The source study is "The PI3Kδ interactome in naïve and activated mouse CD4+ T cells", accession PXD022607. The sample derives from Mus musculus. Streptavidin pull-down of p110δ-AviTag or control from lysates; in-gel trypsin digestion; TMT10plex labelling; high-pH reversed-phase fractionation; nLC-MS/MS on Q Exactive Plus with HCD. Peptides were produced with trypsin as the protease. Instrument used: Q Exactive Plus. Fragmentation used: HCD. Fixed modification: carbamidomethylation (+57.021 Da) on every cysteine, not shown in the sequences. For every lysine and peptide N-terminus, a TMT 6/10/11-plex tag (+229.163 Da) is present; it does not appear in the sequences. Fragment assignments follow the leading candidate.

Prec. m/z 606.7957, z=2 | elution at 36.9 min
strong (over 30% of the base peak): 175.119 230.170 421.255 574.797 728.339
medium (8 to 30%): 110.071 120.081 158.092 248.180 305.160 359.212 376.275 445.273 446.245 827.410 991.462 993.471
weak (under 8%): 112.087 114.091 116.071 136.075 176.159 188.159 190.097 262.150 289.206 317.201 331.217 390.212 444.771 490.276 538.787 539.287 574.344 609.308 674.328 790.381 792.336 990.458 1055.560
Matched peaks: 175.119 -> y(1) +R, 421.255 -> y(3) +VF, 359.212 -> b(1) +E, 792.336 -> b(5), 158.092 -> y(1)-NH3, 305.160 -> y(2)-NH3, 790.381 -> y(7)-CH4SO, 728.339 -> b(5)-CH4SO, 827.410 -> b(6)-CH4SO, 331.217 -> a(1), 574.797 -> precursor-CH4SO^2, 112.087 -> Imm-R-NH3, 120.081 -> Imm-F, 230.170 -> intact tag
Ranking:
1. ENGM(+15.99)DVFR (90%)
Modified residues: oxidation on M4; Monoisotopic mass: 1211.5808 Da; Precursor error: -3.2 ppm; Share of listed intensity explained: 65%; Cleavages seen: 3 of 7; Residues whose order the peaks leave open: N2-D5, V6-F7